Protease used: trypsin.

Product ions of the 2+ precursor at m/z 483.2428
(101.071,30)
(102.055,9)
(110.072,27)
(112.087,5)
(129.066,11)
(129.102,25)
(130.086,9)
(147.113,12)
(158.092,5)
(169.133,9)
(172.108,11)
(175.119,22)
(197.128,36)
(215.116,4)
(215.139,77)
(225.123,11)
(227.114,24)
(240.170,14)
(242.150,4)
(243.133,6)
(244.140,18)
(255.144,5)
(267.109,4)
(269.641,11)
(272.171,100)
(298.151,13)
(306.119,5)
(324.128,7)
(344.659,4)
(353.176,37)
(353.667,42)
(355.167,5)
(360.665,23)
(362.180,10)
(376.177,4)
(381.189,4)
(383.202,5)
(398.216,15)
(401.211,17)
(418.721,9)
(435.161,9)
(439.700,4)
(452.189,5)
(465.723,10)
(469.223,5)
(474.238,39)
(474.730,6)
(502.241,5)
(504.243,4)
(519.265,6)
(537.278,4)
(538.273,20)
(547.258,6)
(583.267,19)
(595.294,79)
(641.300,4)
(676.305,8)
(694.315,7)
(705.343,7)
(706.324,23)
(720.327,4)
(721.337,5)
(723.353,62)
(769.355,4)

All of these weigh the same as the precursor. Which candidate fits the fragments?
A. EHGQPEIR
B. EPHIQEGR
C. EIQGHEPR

Choice C (EIQGHEPR).

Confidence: confident
Assignments: y2 (272.171), y5 (595.294), a2 (215.139), y6 (723.353), y6-NH3++ (353.667), parent-H2O++ (474.238), Imm-Q (101.071), Imm-H (110.072), y6-NH3 (706.324), y1 (175.119), y4 (538.273), y3 (401.211), y5++ (298.151), y4++ (269.641), b2-H2O (225.123), y6++ (362.180), a1 (102.055), y7++ (418.721), b6-H2O (676.305), y6-H2O (705.343), b6 (694.315), int GHE (324.128), b5-H2O (547.258), parent-NH3++ (474.730), b2 (243.133), int QGHE (452.189), int GHE-H2O (306.119), y2-NH3 (255.144), y3-H2O (383.202), Imm-R-NH3 (112.087), y1-NH3 (158.092), int IQ (242.150), int HE (267.109)